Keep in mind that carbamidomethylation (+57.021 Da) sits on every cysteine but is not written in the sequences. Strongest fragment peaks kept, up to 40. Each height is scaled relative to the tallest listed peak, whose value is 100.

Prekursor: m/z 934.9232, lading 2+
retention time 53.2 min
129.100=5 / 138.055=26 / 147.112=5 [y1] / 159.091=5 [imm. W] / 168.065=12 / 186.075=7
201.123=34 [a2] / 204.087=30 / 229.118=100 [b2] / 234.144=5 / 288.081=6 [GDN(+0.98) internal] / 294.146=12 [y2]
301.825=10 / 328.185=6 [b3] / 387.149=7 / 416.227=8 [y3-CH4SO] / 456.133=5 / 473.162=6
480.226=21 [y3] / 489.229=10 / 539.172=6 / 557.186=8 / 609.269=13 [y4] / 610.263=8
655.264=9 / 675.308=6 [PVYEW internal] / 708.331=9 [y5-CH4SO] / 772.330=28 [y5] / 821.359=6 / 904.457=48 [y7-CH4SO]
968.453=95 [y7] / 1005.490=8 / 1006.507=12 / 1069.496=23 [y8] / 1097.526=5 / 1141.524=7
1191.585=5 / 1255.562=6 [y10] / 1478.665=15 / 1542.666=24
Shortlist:
- VEVNGDN(+0.98)ATPVYEWM(+15.99)K 0.55
- VEVN(+0.98)GDNATPVYEWM(+15.99)K 0.20

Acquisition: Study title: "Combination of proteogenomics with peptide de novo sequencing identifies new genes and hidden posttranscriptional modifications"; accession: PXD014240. The analysed material came from Sordaria macrospora. Sample conditions: strain: R19027 (wild type); genotype: wild type; genome: PRJNA391581; material: mycelium; time: 7 days; medium: BMM liquid medium; method: trypsin digestion, pH 8. Proteins were cut into peptides with trypsin.